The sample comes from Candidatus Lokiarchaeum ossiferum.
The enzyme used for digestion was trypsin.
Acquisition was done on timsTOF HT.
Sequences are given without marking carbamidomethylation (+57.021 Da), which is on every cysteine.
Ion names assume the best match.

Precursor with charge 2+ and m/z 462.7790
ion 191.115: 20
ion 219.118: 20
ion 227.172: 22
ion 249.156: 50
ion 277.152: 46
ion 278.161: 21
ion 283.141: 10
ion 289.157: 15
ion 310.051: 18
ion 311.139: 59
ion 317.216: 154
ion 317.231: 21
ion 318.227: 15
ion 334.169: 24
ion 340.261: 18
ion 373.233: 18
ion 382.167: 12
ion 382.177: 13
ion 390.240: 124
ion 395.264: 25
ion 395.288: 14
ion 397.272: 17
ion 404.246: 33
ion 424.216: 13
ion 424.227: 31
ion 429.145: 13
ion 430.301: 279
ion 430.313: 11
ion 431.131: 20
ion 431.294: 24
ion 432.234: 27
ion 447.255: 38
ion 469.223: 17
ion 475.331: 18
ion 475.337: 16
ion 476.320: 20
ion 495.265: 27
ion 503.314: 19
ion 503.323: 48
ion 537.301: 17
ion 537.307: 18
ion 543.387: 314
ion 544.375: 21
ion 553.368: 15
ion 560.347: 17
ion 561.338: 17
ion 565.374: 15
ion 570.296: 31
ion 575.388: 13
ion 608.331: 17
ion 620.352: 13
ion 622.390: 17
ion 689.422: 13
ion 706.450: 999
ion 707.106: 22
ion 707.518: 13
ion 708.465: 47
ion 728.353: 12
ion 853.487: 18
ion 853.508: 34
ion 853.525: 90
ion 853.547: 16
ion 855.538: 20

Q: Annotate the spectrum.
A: y3 at 317.216, y4 at 430.301, y5 at 543.387, y6 at 706.450, y7 at 853.525, b3 at 382.177, b4 at 495.265, y6-NH3 at 689.422, a2 at 191.115, internal YI at 277.152, internal FY at 311.139, internal IIL at 340.261, internal YII at 390.240, internal YIIL at 503.323, internal FYII at 537.307

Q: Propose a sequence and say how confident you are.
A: AFYIILGK
Certainty: firm, 99%

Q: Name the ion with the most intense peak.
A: The peak at m/z 706.450 is y6: the last 6 residues (YIILGK), charge 1+.